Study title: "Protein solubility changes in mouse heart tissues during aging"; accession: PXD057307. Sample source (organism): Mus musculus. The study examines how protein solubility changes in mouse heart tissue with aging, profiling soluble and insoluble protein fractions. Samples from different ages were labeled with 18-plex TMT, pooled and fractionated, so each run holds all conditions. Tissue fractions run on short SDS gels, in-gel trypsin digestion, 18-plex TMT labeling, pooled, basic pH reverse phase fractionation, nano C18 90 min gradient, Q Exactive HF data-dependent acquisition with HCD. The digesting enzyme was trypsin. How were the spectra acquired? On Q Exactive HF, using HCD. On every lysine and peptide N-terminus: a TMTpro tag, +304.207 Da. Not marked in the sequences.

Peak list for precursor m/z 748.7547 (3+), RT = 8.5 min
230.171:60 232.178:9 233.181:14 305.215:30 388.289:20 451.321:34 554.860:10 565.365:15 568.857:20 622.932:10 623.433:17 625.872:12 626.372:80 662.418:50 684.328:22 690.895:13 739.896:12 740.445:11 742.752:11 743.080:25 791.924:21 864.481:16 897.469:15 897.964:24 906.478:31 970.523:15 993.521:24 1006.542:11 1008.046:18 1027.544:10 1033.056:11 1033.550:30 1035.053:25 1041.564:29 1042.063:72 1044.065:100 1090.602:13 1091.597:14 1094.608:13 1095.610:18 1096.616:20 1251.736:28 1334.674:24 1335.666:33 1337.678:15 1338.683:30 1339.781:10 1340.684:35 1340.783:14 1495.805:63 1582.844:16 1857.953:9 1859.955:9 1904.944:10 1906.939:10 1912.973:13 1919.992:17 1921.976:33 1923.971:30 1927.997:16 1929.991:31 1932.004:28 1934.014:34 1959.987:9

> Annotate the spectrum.
y1 451.32
y2 565.37
y3 662.42
y5 864.48
y6 993.52
b4^2 568.86
b5 1251.74
b5^2 626.37
b6^2 690.90
b7 1495.81
b8 1582.84
b8^2 791.92
b10^2 897.47
b7-NH3^2 739.90
p-H2O^3 742.75
p-NH3^3 743.08
whole tag 305.22
b10^2+i 897.96

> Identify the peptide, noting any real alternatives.
KRNEDEDSPNK - very high, 99%

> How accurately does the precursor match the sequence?
The theoretical m/z is 748.7515, which gives an error of +4.2 ppm.

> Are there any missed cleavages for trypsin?
The chain stayed uncut after K1 and R2, which makes 2.